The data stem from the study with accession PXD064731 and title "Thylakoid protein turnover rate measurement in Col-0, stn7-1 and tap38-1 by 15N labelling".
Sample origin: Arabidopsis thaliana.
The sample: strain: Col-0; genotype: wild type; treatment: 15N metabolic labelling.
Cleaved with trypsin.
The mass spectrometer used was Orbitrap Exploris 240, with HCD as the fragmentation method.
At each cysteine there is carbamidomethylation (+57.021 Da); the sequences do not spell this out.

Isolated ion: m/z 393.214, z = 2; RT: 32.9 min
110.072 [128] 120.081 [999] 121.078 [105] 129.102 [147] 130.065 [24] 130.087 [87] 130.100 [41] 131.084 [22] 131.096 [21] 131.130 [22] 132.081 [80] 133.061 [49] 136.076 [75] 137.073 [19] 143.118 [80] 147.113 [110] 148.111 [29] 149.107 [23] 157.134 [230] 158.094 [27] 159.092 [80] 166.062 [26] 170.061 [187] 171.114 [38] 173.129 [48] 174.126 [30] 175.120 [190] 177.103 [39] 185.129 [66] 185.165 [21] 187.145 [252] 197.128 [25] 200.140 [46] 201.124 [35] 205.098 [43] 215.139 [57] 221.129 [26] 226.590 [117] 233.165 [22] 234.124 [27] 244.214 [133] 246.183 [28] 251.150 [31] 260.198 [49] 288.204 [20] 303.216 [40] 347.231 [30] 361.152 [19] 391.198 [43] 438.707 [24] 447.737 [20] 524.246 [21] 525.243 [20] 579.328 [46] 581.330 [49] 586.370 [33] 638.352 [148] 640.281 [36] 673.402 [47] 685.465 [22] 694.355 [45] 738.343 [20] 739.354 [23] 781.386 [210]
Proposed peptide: FGYGTLK (prob. 50%); else FGSFSLK (prob. 10%)
Another sequence also explains some of the peaks.
Observed mass: 784.413 Da
Fragment assignments for the leading candidate: 120.081 Imm-F; 129.102 y1-H2O; 130.087 y1-NH3; 136.076 Imm-Y; 147.113 y1; 177.103 a2; 201.124 y4-NH3++; 205.098 b2; 260.198 y2; 581.330 y5; 638.352 y6